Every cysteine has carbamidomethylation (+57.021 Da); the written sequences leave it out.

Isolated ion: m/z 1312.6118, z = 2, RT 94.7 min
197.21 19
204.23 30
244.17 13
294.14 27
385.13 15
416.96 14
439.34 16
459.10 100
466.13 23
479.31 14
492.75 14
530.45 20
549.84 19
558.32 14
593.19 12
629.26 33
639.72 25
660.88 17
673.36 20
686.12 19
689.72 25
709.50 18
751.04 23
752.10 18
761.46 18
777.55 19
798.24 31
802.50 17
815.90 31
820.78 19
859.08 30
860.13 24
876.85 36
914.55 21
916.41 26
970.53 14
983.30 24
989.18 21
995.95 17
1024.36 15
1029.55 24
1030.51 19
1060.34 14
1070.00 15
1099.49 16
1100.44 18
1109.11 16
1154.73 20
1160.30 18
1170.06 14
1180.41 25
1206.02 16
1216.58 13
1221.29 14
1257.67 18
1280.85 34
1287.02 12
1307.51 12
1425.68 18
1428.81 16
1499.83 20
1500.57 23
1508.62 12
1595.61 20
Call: [Delta:H(2)C(2)]-VAFDVDENLSVETANEHVYATM[Oxidation]K (0.90)
Modifications: an acetaldehyde adduct on the N-terminus and oxidation on M22
Calculated mass: 2623.2112 Da
Mass error: -0.8 ppm
Share of listed intensity explained: 34%
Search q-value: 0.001
Source protein: Apolipoprotein Bb, tandem duplicate 1 isoform X1 (apobb.1, A0A8M2B7H0)
Species: Danio rerio
Observed mass: 2623.209 Da
Labelled peaks: y2 at 294.14; y4 at 466.13; y5 at 629.26; y11 at 1280.85; y13 at 1508.62; y14 at 1595.61; y14^2+ at 798.24; b2 at 197.21; b4 at 459.10; b5 at 558.32; b6 at 673.36; b7 at 802.50; b8 at 916.41; b9 at 1029.55; b10-NH3 at 1099.49; b14-NH3 at 1499.83; b9 iso1 at 1030.51

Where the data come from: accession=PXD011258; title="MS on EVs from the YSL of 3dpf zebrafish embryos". The sample analysed here came from Danio rerio. The sample: material: extracellular vesicles. The protease here was trypsin. Tandem mass spectra were obtained on LTQ Orbitrap by means of HCD fragmentation. MS2 resolution: low (0.5 m/z tolerance).